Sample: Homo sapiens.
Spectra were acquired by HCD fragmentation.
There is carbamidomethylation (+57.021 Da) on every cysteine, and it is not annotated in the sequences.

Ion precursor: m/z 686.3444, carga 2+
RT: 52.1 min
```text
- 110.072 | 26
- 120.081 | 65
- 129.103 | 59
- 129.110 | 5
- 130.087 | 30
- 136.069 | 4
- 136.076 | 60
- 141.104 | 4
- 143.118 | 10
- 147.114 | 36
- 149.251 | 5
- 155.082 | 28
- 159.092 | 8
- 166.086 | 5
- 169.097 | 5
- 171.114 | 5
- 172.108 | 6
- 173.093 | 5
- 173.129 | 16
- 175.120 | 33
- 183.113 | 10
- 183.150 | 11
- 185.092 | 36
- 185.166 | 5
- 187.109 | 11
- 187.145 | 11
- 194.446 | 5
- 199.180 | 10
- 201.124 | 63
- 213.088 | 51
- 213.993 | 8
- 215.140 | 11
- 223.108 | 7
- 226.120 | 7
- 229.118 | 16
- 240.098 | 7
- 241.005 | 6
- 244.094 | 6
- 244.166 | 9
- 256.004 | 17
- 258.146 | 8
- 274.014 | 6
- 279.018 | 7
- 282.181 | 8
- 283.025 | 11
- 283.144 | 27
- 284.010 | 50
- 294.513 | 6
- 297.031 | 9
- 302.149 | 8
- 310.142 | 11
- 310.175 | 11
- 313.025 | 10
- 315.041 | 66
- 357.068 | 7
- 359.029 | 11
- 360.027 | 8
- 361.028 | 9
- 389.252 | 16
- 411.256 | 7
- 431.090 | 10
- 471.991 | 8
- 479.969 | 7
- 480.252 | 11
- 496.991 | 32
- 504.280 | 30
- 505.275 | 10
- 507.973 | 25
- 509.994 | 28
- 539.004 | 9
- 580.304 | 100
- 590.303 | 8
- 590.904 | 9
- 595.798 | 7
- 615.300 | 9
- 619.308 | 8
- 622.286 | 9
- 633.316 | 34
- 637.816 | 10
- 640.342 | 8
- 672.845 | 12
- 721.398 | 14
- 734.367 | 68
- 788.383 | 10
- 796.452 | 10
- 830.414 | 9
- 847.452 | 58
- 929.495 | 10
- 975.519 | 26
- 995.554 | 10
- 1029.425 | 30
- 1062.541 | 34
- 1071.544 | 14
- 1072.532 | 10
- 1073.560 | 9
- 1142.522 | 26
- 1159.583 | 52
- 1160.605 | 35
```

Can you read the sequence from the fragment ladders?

Since the precursor at m/z 686.3444 has charge 2+, its neutral mass is 1370.674 Da.

y-ion ladder, read starting at the C-terminus, from H2O plus a proton (19.018):
y1 175.120: +156.102 = R
y3 389.252: +214.132 = a gap consistent with L/I + T
y4 504.280: +115.028 = D
y5 633.316: +129.036 = E
y6 734.367: +101.051 = T
y7 847.452: +113.085 = L/I
y8 975.519: +128.067 = Q
y9 1062.541: +87.022 = S
y10 1159.583: +97.042 = P
From the last y ion to the whole peptide (MH+): 212.10 = a gap consistent with D + P

Take a proton (1.007) as the start and read the b series from the N-terminus:
b2 213.088: +212.081 = a gap consistent with D + P
b3 310.142: +97.054 = P

Result: [212.081 Da]PSQLTED[214.132 Da]R, incomplete where a mass is shown. Mass does not tell L from I, so L stands for either.

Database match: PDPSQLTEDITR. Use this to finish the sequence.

PD weighs 212.080, for the gap of 212.081.
IT weighs 214.132, for the gap of 214.132.
Calculated mass 1370.668 Da; observed 1370.674 Da.

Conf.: near certain
Marked peaks: 175.120 is y1, 185.092 is a2, 213.088 is b2, 310.142 is b3, 389.252 is y3, 504.280 is y4, 580.304 is y10++, 633.316 is y5, 637.816 is y11++, 734.367 is y6, 847.452 is y7, 975.519 is y8, 1062.541 is y9, 1159.583 is y10